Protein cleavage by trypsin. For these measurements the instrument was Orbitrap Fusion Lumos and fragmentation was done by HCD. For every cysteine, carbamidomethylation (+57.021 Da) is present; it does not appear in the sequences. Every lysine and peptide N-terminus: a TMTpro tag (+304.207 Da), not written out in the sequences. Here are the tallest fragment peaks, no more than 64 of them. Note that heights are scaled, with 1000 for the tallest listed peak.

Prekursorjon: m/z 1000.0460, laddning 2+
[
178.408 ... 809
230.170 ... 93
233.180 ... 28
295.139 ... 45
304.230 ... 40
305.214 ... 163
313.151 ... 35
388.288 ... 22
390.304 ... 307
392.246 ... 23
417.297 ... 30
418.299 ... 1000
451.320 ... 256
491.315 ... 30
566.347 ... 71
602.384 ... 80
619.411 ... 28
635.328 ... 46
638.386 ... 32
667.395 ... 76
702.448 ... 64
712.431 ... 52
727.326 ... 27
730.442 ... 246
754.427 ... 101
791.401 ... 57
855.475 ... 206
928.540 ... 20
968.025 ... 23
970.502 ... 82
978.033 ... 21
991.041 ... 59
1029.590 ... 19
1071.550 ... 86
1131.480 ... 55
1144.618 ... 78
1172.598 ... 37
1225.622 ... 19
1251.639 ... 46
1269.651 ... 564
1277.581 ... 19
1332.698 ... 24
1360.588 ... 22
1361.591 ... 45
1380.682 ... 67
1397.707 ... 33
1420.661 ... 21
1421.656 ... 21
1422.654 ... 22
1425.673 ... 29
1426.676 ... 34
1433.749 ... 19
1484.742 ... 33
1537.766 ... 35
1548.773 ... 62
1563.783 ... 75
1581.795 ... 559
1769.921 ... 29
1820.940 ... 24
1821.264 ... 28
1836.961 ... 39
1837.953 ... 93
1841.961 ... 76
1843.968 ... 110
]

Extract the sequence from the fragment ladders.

Taking the precursor at m/z 1000.0460 with its charge of 2+, we get a neutral mass of 1998.077 Da.

Series: y; read from: C-terminus; start: water plus a proton (19.018):
y1 451.320: +432.302 = K(+304.21)
y2 566.347: +115.027 = D
y3 667.395: +101.048 = T
y4 754.427: +87.032 = S
y5 855.475: +101.048 = T
y6 970.502: +115.027 = D
y7 1071.550: +101.048 = T
y8 1172.598: +101.048 = T
y9 1269.651: +97.053 = P
y10 1397.707: +128.056 = Q
y11 1484.742: +87.035 = S
y12 1581.795: +97.053 = P
Remaining mass between the last y ion and MH+: 417.29 = L/I with the terminal +304.21

b series, read from the N-terminus, beginning at a proton (1.007):
b1 418.299: +417.292 = L/I with the terminal +304.21
b3 602.384: +184.085 = a gap consistent with P + S
b4 730.442: +128.058 = Q
b6 928.540: +198.098 = a gap consistent with P + T
b7 1029.590: +101.050 = T
b8 1144.618: +115.028 = D
b10 1332.698: +188.080 = a gap consistent with G + M, or S + T
b11 1433.749: +101.051 = T
b12 1548.773: +115.024 = D
MH+ minus water minus the last b ion: 432.30 = K(+304.21)

The matching sequence is LPSQPTTDTSTDK, which has a calculated mass of 1998.077 Da. These steps cannot tell L from I.

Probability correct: 99%
Matched peaks: 295.139: int(PSQ-H2O), 305.214: cleaved tag, 313.151: int(PSQ), 390.304: a1+, 418.299: b1+, 451.320: y1+, 566.347: y2+, 602.384: b3+, 635.328: y9++, 667.395: y3+, 702.448: a4+, 712.431: b4-H2O+, 730.442: b4+, 754.427: y4+, 791.401: y12++, 855.475: y5+, 928.540: b6+, 970.502: y6+, 991.041: parent-H2O++, 1029.590: b7+, 1071.550: y7+, 1144.618: b8+, 1172.598: y8+, 1251.639: y9-H2O+, 1269.651: y9+, 1332.698: b10+, 1380.682: y10-NH3+, 1397.707: y10+, 1433.749: b11+, 1484.742: y11+, 1548.773: b12+, 1563.783: y12-H2O+, 1581.795: y12+